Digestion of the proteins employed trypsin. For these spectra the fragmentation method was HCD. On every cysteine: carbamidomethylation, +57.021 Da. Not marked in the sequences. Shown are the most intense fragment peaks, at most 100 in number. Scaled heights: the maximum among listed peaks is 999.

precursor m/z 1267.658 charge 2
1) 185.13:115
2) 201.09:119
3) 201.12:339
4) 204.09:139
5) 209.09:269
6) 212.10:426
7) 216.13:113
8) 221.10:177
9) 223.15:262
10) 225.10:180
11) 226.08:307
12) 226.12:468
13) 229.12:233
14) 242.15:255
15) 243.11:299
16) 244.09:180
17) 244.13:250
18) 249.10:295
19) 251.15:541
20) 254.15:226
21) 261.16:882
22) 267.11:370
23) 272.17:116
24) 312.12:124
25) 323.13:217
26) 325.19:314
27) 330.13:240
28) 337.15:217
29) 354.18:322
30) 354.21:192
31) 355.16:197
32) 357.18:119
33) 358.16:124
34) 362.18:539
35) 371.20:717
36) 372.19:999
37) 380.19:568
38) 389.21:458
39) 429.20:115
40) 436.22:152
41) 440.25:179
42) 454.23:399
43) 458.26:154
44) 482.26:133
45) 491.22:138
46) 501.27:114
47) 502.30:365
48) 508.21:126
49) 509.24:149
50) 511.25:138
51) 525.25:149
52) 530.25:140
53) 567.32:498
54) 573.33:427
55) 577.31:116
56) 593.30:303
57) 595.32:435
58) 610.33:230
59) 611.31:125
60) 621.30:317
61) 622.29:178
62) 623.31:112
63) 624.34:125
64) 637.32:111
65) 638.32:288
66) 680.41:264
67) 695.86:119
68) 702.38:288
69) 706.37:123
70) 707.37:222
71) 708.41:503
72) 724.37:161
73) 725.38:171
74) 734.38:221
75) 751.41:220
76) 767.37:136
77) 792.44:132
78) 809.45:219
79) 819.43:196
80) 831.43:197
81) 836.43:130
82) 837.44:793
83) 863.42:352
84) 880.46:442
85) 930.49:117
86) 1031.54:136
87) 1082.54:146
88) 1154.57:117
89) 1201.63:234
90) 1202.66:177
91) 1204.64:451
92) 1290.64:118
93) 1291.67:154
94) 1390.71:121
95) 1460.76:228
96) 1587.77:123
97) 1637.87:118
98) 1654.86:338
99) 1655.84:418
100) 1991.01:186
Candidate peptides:
  ISK[+43.0058]EHLEPNLEGLTVEEAIQNK, 75%
  [+43.0058]-ISKEHLEPNLEGLTVEEAIQNK, 10%
  something unlisted, 15%
Precursor neutral mass: 2533.301 Da
Annotated peaks, taking the likeliest candidate:
m/z 261.16: y2
m/z 389.21: y3
m/z 502.30: y4
m/z 573.33: y5
m/z 702.38: y6
m/z 831.43: y7
m/z 930.49: y8
m/z 1031.54: y9
m/z 1201.63: y11
m/z 1654.86: y15
m/z 201.12: b2
m/z 501.27: b4
m/z 638.32: b5
m/z 751.41: b6
m/z 880.46: b7
m/z 1204.64: b10
m/z 1390.71: b12
m/z 695.86: b12^2
m/z 244.13: y2-NH3
m/z 372.19: y3-NH3
m/z 1637.87: y15-NH3
m/z 819.43: y15-NH3^2
m/z 354.21: b3-H2O
m/z 621.30: b5-NH3
m/z 734.38: b6-NH3
m/z 863.42: b7-NH3
m/z 610.33: a5
m/z 312.12: EEA-H2O internal
m/z 325.19: PNL internal
m/z 330.13: EEA internal
m/z 357.18: NLE internal
m/z 358.16: VEE internal
m/z 362.18: EHL-H2O internal
m/z 380.19: EHL internal
m/z 429.20: VEEA internal
m/z 454.23: LEPN internal
m/z 509.24: EHLE internal
m/z 511.25: PNLEG internal